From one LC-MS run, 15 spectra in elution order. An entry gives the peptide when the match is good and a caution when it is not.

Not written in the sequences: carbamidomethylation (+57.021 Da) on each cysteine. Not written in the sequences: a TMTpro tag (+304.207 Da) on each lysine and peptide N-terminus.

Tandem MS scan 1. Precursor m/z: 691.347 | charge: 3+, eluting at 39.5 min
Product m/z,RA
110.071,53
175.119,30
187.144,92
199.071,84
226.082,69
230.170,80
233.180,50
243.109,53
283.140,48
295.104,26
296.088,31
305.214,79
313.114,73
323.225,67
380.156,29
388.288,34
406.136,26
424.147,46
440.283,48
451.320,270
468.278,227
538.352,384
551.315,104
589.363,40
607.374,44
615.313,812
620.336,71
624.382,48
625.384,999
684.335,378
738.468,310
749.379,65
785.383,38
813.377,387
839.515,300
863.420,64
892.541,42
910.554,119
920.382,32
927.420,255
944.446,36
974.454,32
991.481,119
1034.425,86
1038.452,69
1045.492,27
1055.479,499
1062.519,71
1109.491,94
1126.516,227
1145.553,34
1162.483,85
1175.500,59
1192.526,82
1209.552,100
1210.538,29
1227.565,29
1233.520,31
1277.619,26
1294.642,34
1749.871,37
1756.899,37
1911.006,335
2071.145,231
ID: YM(diox)CENQATISSK
Conf.: fairly confident
Alternatives: n/a
Modifications: dioxidation on M2
Cleavages seen: 9 of 11
Organism: Rattus norvegicus
Residues whose order the peaks leave open: M2-E4
What each peak is: 305.214 -> whole tag | 440.283 -> a_1 | 451.320 -> y_1 | 468.278 -> b_1 | 538.352 -> y_2 | 607.374 -> y_3-H2O | 625.384 -> y_3 | 738.468 -> y_4 | 839.515 -> y_5 | 892.541 -> y_6-H2O | 910.554 -> y_6 | 920.382 -> b_4 | 1034.425 -> b_5 | 1162.483 -> b_6 | 1233.520 -> b_7

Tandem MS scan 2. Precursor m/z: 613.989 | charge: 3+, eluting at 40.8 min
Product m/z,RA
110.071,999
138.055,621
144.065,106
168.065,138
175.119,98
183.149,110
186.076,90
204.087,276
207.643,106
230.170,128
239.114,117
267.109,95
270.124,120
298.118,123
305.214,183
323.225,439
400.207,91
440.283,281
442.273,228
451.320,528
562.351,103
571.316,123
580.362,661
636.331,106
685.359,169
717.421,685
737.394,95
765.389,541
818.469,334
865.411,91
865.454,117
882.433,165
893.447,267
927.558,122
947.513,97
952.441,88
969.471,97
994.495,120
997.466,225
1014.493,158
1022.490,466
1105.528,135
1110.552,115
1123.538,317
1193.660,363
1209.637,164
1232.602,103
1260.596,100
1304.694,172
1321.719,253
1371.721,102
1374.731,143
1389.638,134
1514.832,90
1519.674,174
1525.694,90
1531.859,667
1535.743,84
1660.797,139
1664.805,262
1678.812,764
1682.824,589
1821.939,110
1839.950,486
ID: E(-h2o)WYQETHEK
Conf.: fairly confident
Alternatives: n/a
Modifications: dehydration on E1
Cleavages seen: 6 of 8
Organism: Rattus norvegicus
Residues whose order the peaks leave open: E1-Y3
What each peak is: 110.071 -> imm(H) | 305.214 -> whole tag | 451.320 -> y_1 | 562.351 -> y_2-H2O | 580.362 -> y_2 | 717.421 -> y_3 | 737.394 -> a_3 | 765.389 -> b_3 | 818.469 -> y_4 | 865.454 -> a_4 | 893.447 -> b_4 | 947.513 -> y_5 | 994.495 -> a_5 | 1022.490 -> b_5 | 1105.528 -> b_6-H2O | 1123.538 -> b_6 | 1232.602 -> a_7 | 1260.596 -> b_7 | 1389.638 -> b_8 | 1839.950 -> precursor

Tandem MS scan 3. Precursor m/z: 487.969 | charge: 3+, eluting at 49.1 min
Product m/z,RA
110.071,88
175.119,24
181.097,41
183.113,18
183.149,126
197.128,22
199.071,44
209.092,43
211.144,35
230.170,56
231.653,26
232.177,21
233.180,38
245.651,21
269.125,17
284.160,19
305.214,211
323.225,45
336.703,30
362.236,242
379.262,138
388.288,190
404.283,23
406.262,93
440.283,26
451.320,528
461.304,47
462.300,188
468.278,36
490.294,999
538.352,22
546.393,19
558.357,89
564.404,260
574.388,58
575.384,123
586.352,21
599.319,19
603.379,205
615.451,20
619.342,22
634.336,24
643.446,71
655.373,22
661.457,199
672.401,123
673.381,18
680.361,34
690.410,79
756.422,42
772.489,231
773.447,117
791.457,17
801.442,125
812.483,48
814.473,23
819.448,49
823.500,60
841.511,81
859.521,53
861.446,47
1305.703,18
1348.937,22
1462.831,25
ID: none found

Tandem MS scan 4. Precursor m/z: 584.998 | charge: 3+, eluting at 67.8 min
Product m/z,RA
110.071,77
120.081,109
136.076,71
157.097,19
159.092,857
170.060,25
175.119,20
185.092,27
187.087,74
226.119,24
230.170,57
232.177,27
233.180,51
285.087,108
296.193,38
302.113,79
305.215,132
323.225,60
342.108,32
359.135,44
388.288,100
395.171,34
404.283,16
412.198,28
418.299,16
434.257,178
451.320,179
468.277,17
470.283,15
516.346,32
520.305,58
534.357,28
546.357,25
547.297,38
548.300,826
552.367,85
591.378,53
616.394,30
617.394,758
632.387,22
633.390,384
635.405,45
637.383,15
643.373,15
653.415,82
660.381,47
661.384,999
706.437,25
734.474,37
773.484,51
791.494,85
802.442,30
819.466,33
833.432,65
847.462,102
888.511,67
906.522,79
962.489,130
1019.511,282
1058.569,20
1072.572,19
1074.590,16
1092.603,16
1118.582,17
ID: ENIWDGVT(-h2o)TK
Conf.: leaning
Alternatives: ENIWDGVTT(-h2o)K [doubtful]
What each peak is (top candidate): 157.097 -> internal GV | 159.092 -> imm(W) | 185.092 -> internal T(-h2o)T | 302.113 -> internal WD | 305.215 -> whole tag | 359.135 -> internal WDG | 434.257 -> b_1 | 451.320 -> y_1 | 520.305 -> a_2 | 534.357 -> y_2-H2O | 548.300 -> b_2 | 552.367 -> y_2 | 617.394 -> y_3-H2O | 633.390 -> a_3 | 635.405 -> y_3 | 643.373 -> b_3-H2O | 661.384 -> b_3 | 734.474 -> y_4 | 773.484 -> y_5-H2O | 791.494 -> y_5 | 819.466 -> a_4 | 847.462 -> b_4 | 888.511 -> y_6-H2O | 906.522 -> y_6 | 962.489 -> b_5 | 1019.511 -> b_6 | 1074.590 -> y_7-H2O | 1092.603 -> y_7 | 1118.582 -> b_7

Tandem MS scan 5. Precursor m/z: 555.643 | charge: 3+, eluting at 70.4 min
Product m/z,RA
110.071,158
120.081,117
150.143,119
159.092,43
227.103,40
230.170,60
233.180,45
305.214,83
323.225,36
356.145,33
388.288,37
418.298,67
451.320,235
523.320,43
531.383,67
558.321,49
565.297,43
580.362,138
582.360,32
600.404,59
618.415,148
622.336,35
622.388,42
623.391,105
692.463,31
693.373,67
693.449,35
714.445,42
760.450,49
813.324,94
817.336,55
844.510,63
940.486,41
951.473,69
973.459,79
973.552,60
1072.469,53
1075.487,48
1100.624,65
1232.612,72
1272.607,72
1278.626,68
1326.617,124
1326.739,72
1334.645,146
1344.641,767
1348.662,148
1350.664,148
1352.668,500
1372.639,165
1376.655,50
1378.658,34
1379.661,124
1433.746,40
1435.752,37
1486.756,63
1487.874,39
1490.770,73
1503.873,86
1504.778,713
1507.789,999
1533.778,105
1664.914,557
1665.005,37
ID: unidentified

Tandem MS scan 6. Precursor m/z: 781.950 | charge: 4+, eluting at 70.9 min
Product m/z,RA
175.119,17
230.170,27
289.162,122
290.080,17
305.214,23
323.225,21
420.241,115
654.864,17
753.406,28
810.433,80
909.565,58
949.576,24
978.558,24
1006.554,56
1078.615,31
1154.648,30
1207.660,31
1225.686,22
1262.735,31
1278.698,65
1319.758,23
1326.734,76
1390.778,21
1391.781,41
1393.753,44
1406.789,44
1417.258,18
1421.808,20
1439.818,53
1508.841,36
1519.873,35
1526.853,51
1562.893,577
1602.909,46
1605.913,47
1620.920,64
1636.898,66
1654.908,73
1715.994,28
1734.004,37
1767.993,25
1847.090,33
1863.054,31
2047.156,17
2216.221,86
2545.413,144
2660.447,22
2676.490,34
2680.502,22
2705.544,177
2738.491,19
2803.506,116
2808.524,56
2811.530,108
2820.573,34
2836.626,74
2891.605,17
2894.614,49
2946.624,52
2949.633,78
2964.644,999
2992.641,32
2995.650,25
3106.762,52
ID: N(deam)GKPAGQGSITILAEEIKDNR
Conf.: confident
Alternatives: n/a
Modifications: deamidation on N1
Cleavages seen: 14 of 20
Organism: Rattus norvegicus
Residues whose order the peaks leave open: G2-K3, P4-Q7, I17-D19
What each peak is: 175.119 -> y_1 | 289.162 -> y_2 | 305.214 -> whole tag | 420.241 -> b_1 | 909.565 -> b_3 | 949.576 -> y_5 | 1078.615 -> y_6 | 1207.660 -> y_7 | 1262.735 -> b_7 | 1278.698 -> y_8 | 1319.758 -> b_8 | 1391.781 -> y_9 | 1406.789 -> b_9 | 1519.873 -> b_10 | 1562.893 -> precursor 2+ | 1602.909 -> b_11-H2O | 1605.913 -> y_11 | 1620.920 -> b_11 | 1715.994 -> b_12-H2O | 1734.004 -> b_12 | 1847.090 -> b_13 | 1863.054 -> y_14 | 2047.156 -> b_15 | 2216.221 -> y_18 | 2705.544 -> y_20 | 2836.626 -> b_19

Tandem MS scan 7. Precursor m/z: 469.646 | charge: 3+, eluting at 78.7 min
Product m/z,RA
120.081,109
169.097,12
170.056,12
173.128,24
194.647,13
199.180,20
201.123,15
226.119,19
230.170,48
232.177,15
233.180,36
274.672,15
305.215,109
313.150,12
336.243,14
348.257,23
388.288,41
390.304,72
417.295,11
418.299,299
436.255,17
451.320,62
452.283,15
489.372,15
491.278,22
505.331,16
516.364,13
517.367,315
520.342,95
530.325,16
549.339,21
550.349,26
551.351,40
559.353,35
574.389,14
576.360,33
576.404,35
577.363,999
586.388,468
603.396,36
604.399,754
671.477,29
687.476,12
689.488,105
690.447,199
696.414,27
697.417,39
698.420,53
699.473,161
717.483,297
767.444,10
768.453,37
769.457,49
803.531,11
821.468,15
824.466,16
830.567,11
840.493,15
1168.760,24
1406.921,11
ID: LVSLIGS(-h2o)K
Conf.: fairly confident
Alternatives: n/a
Modifications: dehydration on S7
Cleavages seen: 7 of 7
Organism: Rattus norvegicus
Residues whose order the peaks leave open: none
What each peak is: 173.128 -> internal SL-CO | 201.123 -> internal SL | 305.215 -> whole tag | 390.304 -> a_1 | 418.299 -> b_1 | 451.320 -> y_1 | 489.372 -> a_2 | 517.367 -> b_2 | 520.342 -> y_2 | 559.353 -> y_3-H2O | 576.404 -> a_3 | 577.363 -> y_3 | 586.388 -> b_3-H2O | 604.399 -> b_3 | 689.488 -> a_4 | 690.447 -> y_4 | 699.473 -> b_4-H2O | 717.483 -> b_4 | 803.531 -> y_5 | 830.567 -> b_5 | 1406.921 -> precursor

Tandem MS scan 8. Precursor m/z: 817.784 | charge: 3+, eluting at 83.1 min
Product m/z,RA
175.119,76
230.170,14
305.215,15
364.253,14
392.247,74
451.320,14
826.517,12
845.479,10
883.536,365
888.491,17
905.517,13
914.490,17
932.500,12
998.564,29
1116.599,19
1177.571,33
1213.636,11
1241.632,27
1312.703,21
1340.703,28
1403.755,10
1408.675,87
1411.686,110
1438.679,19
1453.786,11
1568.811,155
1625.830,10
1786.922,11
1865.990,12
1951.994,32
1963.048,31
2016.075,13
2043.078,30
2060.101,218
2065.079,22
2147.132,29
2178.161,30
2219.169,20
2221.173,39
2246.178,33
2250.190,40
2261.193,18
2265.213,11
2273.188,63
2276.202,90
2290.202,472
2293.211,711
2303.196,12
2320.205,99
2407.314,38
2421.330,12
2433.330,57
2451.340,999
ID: none found

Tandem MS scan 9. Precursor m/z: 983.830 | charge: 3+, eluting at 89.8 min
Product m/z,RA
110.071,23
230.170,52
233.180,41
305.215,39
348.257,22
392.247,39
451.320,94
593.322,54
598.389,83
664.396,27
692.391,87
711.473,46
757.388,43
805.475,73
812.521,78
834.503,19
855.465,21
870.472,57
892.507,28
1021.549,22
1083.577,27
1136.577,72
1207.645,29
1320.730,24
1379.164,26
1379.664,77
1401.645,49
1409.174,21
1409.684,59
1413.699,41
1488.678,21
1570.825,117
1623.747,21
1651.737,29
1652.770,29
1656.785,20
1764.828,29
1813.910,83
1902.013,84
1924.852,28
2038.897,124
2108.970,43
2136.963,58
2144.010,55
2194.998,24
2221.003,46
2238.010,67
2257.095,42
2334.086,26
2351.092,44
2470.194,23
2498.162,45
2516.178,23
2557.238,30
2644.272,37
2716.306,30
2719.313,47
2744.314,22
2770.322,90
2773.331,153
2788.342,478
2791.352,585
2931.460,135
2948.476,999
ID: SSNVLSEDQDSYLCNVTLFK + a sodium ion in place of a proton (+21.982 Da) (site open)
Conf.: fairly confident
Alternatives: n/a
What each peak is: 305.215 -> whole tag | 392.247 -> b_1 | 451.320 -> y_1 | 593.322 -> b_3 | 598.389 -> y_2 | 664.396 -> a_4 | 692.391 -> b_4 | 711.473 -> y_3 | 805.475 -> b_5 | 812.521 -> y_4 | 892.507 -> b_6 | 1021.549 -> b_7 | 1136.577 -> b_8 | 1401.645 -> b_10 | 1488.678 -> b_11 | 1623.747 -> a_12 | 1651.737 -> b_12 | 1764.828 -> b_13 | 1813.910 -> y_12 | 1924.852 -> b_14 | 2038.897 -> b_15 | 2221.003 -> b_17-H2O | 2334.086 -> b_18-H2O

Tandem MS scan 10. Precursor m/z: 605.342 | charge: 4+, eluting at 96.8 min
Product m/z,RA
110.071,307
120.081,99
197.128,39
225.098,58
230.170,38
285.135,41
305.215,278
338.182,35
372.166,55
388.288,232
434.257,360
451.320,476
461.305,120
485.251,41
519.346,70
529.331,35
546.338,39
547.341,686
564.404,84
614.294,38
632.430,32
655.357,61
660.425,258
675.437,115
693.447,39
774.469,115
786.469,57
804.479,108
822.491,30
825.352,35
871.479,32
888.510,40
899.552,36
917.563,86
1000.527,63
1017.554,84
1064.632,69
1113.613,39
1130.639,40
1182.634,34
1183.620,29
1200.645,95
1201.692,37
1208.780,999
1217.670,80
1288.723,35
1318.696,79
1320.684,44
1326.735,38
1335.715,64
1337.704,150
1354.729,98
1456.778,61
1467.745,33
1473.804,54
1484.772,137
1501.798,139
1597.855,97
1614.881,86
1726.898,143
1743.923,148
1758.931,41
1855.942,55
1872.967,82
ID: ELINNELSHFLE(-h2o)EIK
Conf.: leaning
Alternatives: ELINNELSHFLEE(-h2o)IK [doubtful]
Organism: Rattus norvegicus
What each peak is (top candidate): 110.071 -> imm(H) | 120.081 -> imm(F) | 225.098 -> internal SH | 285.135 -> internal HF | 305.215 -> whole tag | 338.182 -> internal LSH | 372.166 -> internal SHF | 434.257 -> b_1 | 451.320 -> y_1 | 485.251 -> internal LSHF | 519.346 -> a_2 | 529.331 -> b_2-H2O | 547.341 -> b_2 | 564.404 -> y_2 | 632.430 -> a_3 | 660.425 -> b_3 | 675.437 -> y_3-H2O | 693.447 -> y_3 | 774.469 -> b_4 | 786.469 -> y_4-H2O | 804.479 -> y_4 | 871.479 -> b_5-NH3 | 888.510 -> b_5 | 899.552 -> y_5-H2O | 917.563 -> y_5 | 1000.527 -> b_6-NH3 | 1017.554 -> b_6 | 1064.632 -> y_6 | 1113.613 -> b_7-NH3 | 1130.639 -> b_7 | 1200.645 -> b_8-NH3 | 1201.692 -> y_7 | 1217.670 -> b_8 | 1288.723 -> y_8 | 1326.735 -> a_9 | 1337.704 -> b_9-NH3 | 1354.729 -> b_9 | 1473.804 -> a_10 | 1484.772 -> b_10-NH3 | 1501.798 -> b_10 | 1597.855 -> b_11-NH3 | 1614.881 -> b_11 | 1758.931 -> y_12

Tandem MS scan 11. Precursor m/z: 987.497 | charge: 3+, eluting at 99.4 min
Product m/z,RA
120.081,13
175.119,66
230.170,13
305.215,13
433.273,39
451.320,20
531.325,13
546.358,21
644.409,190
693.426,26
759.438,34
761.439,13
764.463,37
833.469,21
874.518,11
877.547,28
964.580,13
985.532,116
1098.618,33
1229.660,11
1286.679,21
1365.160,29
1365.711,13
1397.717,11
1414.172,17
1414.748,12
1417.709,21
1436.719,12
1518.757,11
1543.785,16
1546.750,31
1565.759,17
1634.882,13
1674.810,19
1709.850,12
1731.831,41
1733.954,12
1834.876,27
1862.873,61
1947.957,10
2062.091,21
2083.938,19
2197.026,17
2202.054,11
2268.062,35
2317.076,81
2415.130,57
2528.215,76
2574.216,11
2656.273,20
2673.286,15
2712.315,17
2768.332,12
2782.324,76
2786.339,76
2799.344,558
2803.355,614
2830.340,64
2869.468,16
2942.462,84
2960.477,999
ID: QLFALSCAAEEQGMLPEDLSGVIR, carrying a sodium ion in place of a proton (+21.982 Da) at an undetermined site
Conf.: fairly confident
Alternatives: n/a
Organism: Rattus norvegicus
What each peak is: 120.081 -> imm(F) | 175.119 -> y_1 | 305.215 -> whole tag | 433.273 -> b_1 | 531.325 -> y_5 | 546.358 -> b_2 | 644.409 -> y_6 | 693.426 -> b_3 | 759.438 -> y_7 | 764.463 -> b_4 | 877.547 -> b_5 | 964.580 -> b_6 | 985.532 -> y_9 | 1098.618 -> y_10 | 1229.660 -> y_11 | 1286.679 -> y_12 | 1397.717 -> y_13-NH3 | 1414.748 -> y_13 | 1417.709 -> b_10 | 1518.757 -> a_11 | 1543.785 -> y_14 | 1546.750 -> b_11 | 1674.810 -> b_12 | 1731.831 -> b_13 | 1834.876 -> a_14 | 1862.873 -> b_14 | 2083.938 -> y_19 | 2197.026 -> y_20 | 2202.054 -> b_17 | 2268.062 -> y_21 | 2317.076 -> b_18 | 2415.130 -> y_22 | 2528.215 -> y_23 | 2574.216 -> b_21 | 2656.273 -> b_22-NH3 | 2673.286 -> b_22 | 2960.477 -> precursor

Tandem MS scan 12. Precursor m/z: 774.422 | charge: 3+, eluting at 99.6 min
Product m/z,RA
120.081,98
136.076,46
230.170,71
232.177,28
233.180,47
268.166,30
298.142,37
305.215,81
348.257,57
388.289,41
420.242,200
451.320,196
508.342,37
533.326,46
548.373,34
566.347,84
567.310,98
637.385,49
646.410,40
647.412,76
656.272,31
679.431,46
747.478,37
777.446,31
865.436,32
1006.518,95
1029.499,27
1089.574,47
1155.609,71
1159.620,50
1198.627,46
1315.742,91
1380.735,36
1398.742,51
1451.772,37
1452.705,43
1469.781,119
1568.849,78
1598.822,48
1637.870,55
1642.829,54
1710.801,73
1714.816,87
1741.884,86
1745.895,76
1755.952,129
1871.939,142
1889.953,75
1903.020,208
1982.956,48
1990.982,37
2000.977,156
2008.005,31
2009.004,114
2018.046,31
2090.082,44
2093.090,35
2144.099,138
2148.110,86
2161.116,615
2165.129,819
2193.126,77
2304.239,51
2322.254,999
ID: DFPLNDLLSATELDK with a sodium ion in place of a proton (+21.982 Da); the site is not settled
Conf.: fairly confident
Alternatives: n/a
What each peak is: 120.081 -> imm(F) | 305.215 -> whole tag | 420.242 -> b_1 | 451.320 -> y_1 | 566.347 -> y_2 | 567.310 -> b_2 | 679.431 -> y_3 | 777.446 -> b_4 | 1006.518 -> b_6 | 1089.574 -> y_7 | 1315.742 -> y_9 | 1642.829 -> b_12

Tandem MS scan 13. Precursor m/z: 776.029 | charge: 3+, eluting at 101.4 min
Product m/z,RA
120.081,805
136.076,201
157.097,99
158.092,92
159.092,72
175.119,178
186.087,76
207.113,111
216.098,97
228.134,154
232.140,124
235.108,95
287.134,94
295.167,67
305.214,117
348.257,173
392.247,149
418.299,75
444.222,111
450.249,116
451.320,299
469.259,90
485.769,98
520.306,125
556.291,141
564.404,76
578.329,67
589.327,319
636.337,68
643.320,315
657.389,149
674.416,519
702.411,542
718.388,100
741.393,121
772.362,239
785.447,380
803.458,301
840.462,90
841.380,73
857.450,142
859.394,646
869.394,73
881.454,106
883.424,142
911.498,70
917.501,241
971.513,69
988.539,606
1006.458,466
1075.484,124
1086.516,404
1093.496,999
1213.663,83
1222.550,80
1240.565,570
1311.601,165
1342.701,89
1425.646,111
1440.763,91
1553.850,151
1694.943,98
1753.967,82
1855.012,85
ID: SQS(ph)LTNAFSFSESSFFR
Conf.: confident
Alternatives: n/a
Modifications: phosphorylation on S3
Cleavages seen: 13 of 16
Organism: Rattus norvegicus
Residues whose order the peaks leave open: S3-T5
What each peak is: 120.081 -> imm(F) | 158.092 -> y_1-NH3 | 175.119 -> y_1 | 186.087 -> internal NA | 207.113 -> internal FS-CO | 216.098 -> internal TN | 235.108 -> internal FS | 287.134 -> internal TNA | 305.214 -> whole tag | 392.247 -> b_1 | 469.259 -> y_3 | 520.306 -> b_2 | 556.291 -> y_4 | 589.327 -> b_3-H3PO4 | 643.320 -> y_5 | 702.411 -> b_4-H3PO4 | 772.362 -> y_6 | 803.458 -> b_5-H3PO4 | 841.380 -> y_7-H2O | 859.394 -> y_7 | 883.424 -> b_5-H2O | 917.501 -> b_6-H3PO4 | 988.539 -> b_7-H3PO4 | 1006.458 -> y_8 | 1075.484 -> y_9-H2O | 1086.516 -> b_7 | 1093.496 -> y_9 | 1222.550 -> y_10-H2O | 1240.565 -> y_10 | 1311.601 -> y_11 | 1425.646 -> y_12

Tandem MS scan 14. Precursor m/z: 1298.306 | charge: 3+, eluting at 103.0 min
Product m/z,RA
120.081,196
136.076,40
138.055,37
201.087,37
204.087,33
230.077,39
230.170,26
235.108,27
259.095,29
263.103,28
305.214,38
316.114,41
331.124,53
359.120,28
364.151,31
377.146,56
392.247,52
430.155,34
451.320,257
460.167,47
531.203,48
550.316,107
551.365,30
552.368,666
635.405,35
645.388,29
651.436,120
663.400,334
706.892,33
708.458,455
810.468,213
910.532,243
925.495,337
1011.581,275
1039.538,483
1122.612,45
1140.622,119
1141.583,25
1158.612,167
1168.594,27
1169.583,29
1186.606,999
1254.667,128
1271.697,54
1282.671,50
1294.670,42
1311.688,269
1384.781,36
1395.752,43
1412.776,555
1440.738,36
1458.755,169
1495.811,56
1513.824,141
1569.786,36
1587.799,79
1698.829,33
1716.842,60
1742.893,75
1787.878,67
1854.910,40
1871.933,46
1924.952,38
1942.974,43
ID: SGTIFDNFLITNDEAYAEEFGNETW(ox)GVTK
Conf.: fairly confident
Alternatives: n/a
Modifications: oxidation on W25
Cleavages seen: 25 of 28
Organism: Rattus norvegicus
Residues whose order the peaks leave open: G2-T3, N12-D13
What each peak is: 120.081 -> imm(F) | 136.076 -> imm(Y) | 201.087 -> internal EA | 230.077 -> internal DN | 235.108 -> internal AY | 259.095 -> internal EE | 263.103 -> internal FD | 305.214 -> whole tag | 316.114 -> internal DEA | 331.124 -> internal TND | 359.120 -> internal NDE | 364.151 -> internal EAY | 377.146 -> internal FDN | 392.247 -> b_1 | 430.155 -> internal NDEA | 451.320 -> y_1 | 460.167 -> internal TNDE | 550.316 -> b_3 | 552.368 -> y_2 | 635.405 -> a_4 | 645.388 -> b_4-H2O | 651.436 -> y_3 | 663.400 -> b_4 | 708.458 -> y_4 | 810.468 -> b_5 | 910.532 -> y_5 | 925.495 -> b_6 | 1011.581 -> y_6 | 1039.538 -> b_7 | 1122.612 -> y_7-H2O | 1140.622 -> y_7 | 1158.612 -> a_8 | 1168.594 -> b_8-H2O | 1169.583 -> b_8-NH3 | 1186.606 -> b_8 | 1254.667 -> y_8 | 1282.671 -> b_9-NH3 | 1294.670 -> y_9-NH3 | 1311.688 -> y_9 | 1384.781 -> a_10 | 1395.752 -> b_10-NH3 | 1412.776 -> b_10 | 1440.738 -> y_10-H2O | 1458.755 -> y_10 | 1495.811 -> b_11-H2O | 1513.824 -> b_11 | 1569.786 -> y_11-H2O | 1587.799 -> y_11 | 1698.829 -> y_12-H2O | 1716.842 -> y_12 | 1742.893 -> b_13 | 1787.878 -> y_13 | 1854.910 -> b_14-NH3 | 1871.933 -> b_14 | 1924.952 -> b_15-H2O | 1942.974 -> b_15

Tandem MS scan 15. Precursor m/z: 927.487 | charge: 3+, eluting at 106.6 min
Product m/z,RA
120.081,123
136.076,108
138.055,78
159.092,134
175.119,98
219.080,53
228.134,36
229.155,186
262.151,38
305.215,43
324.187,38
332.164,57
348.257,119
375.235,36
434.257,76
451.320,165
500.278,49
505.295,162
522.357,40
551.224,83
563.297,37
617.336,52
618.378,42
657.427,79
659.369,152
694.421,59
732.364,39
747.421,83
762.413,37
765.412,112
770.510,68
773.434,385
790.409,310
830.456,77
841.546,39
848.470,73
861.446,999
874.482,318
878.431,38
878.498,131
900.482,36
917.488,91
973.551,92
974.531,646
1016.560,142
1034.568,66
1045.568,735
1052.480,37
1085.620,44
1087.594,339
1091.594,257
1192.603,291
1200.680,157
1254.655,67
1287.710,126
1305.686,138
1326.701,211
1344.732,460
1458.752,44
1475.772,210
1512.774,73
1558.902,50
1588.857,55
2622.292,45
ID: EAPGMALAM(ox)LMGSLNVTPLGMLSR
Conf.: confident
Alternatives: n/a
Modifications: oxidation on M9
Cleavages seen: 20 of 23
Organism: Rattus norvegicus
Residues whose order the peaks leave open: P3-G4, P18-L19, G20-M21
What each peak is: 175.119 -> y_1 | 219.080 -> internal AM(ox) | 228.134 -> internal LN | 262.151 -> y_2 | 305.215 -> whole tag | 332.164 -> internal LAM(ox) | 375.235 -> y_3 | 434.257 -> b_1 | 505.295 -> b_2 | 563.297 -> y_5 | 659.369 -> b_4 | 762.413 -> a_5 | 773.434 -> y_7 | 790.409 -> b_5 | 861.446 -> b_6 | 874.482 -> y_8 | 973.551 -> y_9 | 974.531 -> b_7 | 1045.568 -> b_8 | 1087.594 -> y_10 | 1192.603 -> b_9 | 1200.680 -> y_11 | 1287.710 -> y_12 | 1305.686 -> b_10 | 1344.732 -> y_13 | 1458.752 -> y_14-NH3 | 1475.772 -> y_14 | 1588.857 -> y_15

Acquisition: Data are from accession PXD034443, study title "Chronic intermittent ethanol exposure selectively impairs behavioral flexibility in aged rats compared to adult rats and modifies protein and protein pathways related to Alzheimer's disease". The specimen is from Rattus norvegicus. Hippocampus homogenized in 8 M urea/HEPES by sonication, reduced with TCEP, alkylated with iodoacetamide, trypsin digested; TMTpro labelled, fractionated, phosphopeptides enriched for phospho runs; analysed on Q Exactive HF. Digestion protease: trypsin. MS instrument: Q Exactive HF.